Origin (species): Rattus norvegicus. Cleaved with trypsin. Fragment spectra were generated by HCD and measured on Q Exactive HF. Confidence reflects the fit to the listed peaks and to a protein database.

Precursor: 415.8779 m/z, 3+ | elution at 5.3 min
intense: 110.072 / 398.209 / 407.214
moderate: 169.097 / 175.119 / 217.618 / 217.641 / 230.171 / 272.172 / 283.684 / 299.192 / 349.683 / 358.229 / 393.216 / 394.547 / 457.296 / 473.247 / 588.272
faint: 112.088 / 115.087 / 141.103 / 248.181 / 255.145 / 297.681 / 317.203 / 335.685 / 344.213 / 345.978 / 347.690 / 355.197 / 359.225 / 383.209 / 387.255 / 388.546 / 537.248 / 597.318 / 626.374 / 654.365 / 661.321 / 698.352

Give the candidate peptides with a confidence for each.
{"(+229.16)-QVHDTNM(+15.99)R": "probable, 95%"}

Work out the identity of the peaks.
110.07 Imm-H, 112.09 Imm-R-17, 175.12 y1, 230.17 tag ion, 297.68 b3^2, 355.20 b4^2, 358.23 b1, 394.55 parent-64^3, 457.30 b2, 473.25 y4-64, 537.25 y4, 588.27 y5-64

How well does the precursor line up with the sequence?
m/z calculated: 415.8784. Resulting error: -1.3 ppm.